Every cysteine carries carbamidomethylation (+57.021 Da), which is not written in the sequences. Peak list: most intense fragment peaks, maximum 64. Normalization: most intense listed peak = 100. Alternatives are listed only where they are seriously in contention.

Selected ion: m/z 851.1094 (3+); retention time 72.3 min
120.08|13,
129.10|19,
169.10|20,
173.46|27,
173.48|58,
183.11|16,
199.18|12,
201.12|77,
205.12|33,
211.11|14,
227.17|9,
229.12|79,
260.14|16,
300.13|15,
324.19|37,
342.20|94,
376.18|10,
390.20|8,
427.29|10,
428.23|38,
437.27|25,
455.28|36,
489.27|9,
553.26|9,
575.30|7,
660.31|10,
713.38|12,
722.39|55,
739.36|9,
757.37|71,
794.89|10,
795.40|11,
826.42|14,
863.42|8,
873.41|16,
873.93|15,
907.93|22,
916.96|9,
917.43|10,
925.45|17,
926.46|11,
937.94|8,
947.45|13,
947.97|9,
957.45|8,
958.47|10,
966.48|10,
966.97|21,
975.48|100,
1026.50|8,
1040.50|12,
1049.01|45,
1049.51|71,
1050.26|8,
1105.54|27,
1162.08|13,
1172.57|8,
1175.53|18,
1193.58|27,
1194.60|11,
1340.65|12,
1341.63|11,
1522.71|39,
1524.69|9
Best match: EVLLFPAMKPEENKPAPPAEGTSV
Match probability: 90%
PTMs: none; Molecular formula: C115H183N27O36S; Matched intensity: 64%; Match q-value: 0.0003; Order not fixed by the main ion series: E1-V2, P6-K9, P10-K14, P15-A16, P17-T22, S23-V24
Ion assignments:
mz,ion
120.08,imm. F
169.10,internal PA
199.18,internal LL-CO
201.12,a2
205.12,y2
211.11,b2-H2O
227.17,internal LL
229.12,b2
260.14,internal MK
300.13,internal PAM
324.19,b3-H2O
342.20,b3
427.29,a4
428.23,internal PAMK
437.27,b4-H2O
455.28,b4
553.26,internal PPAEGT
575.30,y12-H2O 2+
739.36,y8-H2O
757.37,y8
925.45,y10
966.97,y19-NH3 2+
975.48,y19 2+
1040.50,y20-NH3 2+
1049.01,y20 2+
1049.51,y20 2+ isotope
1105.54,y21 2+
1522.71,y15

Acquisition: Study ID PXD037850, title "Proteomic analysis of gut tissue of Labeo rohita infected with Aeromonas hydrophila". Sample species: Labeo rohita. Conditions of this sample: material: intestine tissue; treatment: vehicle (PBS injection); time: 48 hours post infection. Protease for the digest: trypsin. Mass spectrometer Orbitrap Fusion, fragmentation HCD.